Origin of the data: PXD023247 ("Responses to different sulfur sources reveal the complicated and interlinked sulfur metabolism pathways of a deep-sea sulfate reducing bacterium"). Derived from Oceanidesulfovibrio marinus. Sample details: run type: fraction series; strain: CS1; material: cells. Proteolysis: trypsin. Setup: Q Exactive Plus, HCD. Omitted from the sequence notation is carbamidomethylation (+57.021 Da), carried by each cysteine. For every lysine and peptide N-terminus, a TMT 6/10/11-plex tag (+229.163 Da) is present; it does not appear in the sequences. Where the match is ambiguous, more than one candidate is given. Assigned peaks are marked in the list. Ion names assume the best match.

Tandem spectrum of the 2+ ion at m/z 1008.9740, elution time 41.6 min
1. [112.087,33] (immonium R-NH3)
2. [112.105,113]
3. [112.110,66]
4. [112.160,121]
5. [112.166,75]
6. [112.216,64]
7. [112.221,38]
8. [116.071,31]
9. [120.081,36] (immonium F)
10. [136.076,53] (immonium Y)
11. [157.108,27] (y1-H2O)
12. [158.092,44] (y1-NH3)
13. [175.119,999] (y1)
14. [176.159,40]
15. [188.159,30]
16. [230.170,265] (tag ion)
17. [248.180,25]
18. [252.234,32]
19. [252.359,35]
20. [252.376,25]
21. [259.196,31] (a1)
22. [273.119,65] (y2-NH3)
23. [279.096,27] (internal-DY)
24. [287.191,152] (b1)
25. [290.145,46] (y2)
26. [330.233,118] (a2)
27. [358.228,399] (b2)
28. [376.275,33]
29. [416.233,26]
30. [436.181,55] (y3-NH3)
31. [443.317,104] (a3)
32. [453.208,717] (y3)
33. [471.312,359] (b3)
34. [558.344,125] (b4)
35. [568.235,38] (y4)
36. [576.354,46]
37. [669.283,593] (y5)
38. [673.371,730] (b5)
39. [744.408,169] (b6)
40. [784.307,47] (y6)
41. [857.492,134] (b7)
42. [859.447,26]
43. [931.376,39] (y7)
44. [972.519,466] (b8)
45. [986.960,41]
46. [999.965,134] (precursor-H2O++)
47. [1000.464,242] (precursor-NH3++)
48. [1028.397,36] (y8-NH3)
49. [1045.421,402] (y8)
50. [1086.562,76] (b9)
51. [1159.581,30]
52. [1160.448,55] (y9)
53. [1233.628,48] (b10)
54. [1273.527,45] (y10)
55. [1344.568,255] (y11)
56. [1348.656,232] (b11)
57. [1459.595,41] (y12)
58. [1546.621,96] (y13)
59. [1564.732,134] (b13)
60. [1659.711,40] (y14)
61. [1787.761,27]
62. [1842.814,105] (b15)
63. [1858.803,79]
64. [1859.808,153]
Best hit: GAISDALDNFDTDYDR (0.99)
Modified residues: only the fixed ones
Chemical formula: C83[13C]4H130N21[15N]O33
Calculated mass: 2015.9275 Da
Precursor error: +2.9 ppm
Bonds covered: 15 of 15
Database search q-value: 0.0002
Neutral mass: 2015.933 Da
Order taken from the database: none